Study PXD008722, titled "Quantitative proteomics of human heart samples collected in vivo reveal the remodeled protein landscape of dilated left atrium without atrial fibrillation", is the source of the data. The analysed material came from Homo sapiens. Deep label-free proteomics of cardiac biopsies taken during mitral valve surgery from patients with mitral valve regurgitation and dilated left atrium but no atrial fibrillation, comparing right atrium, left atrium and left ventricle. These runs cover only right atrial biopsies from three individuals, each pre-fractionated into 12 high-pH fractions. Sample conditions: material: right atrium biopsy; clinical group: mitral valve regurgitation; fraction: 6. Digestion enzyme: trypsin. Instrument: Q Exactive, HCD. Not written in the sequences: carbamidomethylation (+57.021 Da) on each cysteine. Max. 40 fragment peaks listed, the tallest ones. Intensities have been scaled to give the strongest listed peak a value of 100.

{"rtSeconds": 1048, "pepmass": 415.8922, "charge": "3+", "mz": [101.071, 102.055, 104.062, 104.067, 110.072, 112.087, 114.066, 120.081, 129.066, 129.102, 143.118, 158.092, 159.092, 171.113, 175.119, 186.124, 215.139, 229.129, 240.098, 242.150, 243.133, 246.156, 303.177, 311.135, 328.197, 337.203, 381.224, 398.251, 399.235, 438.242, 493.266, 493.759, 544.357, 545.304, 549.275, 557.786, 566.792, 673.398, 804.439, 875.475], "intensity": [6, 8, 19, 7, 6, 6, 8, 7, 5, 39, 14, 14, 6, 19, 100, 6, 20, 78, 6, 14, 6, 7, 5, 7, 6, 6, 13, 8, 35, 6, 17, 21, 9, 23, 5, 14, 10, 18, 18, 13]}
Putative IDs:
  LEQAMKEIQR - 99%
Mods: none; Chemical formula: C52H92N16O17S; Error: +0.1 ppm; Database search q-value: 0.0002; Source protein: Nucleoprotein TPR (TPR, P12270); Protein positions: 458-467; Organism: Homo sapiens
Fragment annotation:
175.119 → y1
399.235 → y3-17
545.304 → y4
493.759 → y8-17^2
215.139 → a2
673.398 → y5
804.439 → y6
493.266 → y8-18^2
242.150 → internal IQ
557.786 → y9-18^2
158.092 → y1-17
875.475 → y7
566.792 → y9^2
102.055 → immonium E
398.251 → y3-18
438.242 → y7^2
101.071 → immonium Q
243.133 → b2
337.203 → y5^2
328.197 → y5-18^2
112.087 → immonium R-17
303.177 → y2